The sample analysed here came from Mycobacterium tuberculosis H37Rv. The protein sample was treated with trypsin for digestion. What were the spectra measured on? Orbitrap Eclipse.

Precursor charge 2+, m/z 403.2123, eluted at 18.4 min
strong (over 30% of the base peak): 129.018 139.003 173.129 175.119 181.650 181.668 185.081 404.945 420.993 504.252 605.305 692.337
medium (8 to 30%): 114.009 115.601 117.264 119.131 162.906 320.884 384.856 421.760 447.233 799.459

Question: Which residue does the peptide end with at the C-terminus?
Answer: R, that is, arginine.

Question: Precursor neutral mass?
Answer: The m/z less the proton mass (1.00728), all multiplied by 2, is 804.410 Da.

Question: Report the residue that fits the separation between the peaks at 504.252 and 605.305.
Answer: The gap is 101.053, which matches threonine (T), residue mass 101.048.

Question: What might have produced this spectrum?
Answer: {"LSTGSANR": "99%"}

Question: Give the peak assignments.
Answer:
y6: 605.305
y1: 175.119
y7: 692.337
y5: 504.252
a2: 173.129
y4: 447.233

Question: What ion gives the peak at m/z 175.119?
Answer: m/z 175.119, ion y1, the last residue (R), charge 1+.

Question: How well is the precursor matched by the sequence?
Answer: The calculated m/z equals 403.2118; accordingly, the error equals +1.3 ppm.

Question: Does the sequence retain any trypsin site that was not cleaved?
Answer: Missed cleavages: none.